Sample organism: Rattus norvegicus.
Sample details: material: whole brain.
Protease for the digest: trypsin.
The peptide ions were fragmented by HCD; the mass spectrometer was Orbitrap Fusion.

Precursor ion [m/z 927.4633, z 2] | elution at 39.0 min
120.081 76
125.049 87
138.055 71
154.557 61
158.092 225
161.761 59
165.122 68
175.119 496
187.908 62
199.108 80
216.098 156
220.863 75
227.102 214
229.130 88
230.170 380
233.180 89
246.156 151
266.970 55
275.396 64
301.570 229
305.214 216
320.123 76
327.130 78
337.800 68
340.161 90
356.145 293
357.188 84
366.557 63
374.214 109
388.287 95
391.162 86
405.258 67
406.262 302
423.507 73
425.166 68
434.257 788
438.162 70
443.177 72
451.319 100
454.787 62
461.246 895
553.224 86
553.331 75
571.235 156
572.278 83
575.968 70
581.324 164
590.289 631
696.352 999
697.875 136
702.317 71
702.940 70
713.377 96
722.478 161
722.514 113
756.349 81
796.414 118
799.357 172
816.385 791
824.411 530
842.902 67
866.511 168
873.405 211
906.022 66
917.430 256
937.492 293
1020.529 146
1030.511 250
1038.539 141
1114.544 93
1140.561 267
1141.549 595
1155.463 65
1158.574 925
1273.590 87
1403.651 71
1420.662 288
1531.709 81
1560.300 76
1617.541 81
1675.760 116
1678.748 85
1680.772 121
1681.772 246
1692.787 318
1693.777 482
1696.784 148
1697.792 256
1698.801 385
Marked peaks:
- y1, 175.119
- y2, 246.156
- y3, 374.214
- y4, 461.246
- y5, 590.289
- y7, 816.385
- y8, 917.430
- y9, 1030.511
- y10, 1158.574
- y11, 1273.590
- y12, 1420.662
- b1, 434.257
- b2, 581.324
- b3, 696.352
- b4, 824.411
- b5, 937.492
- b6, 1038.539
- y1-17, 158.092
- y2-17, 229.130
- y3-17, 357.188
- y5-18, 572.278
- y7-17, 799.357
- y10-18, 1140.561
- y10-17, 1141.549
- y12-17, 1403.651
- b6-18, 1020.529
- a1, 406.262
- a2, 553.331
- a4, 796.414
- int TP, 199.108
- int SQ, 216.098
- int PE, 227.102
- int PEE, 356.145
- int FDQ, 391.162
- int PEES, 443.177
- int PEESQ, 571.235
- Imm-F, 120.081
- cleaved tag, 305.214
Candidate sequences:
1) (tmtpro)-EFDQLTPEESQAR, very high, 99%
Mods: a TMTpro tag on the N-terminus | Elemental formula: C73[13C]7H125N19[15N]2O29 | Mass error: -0.4 ppm | Observed mass: 1852.912 Da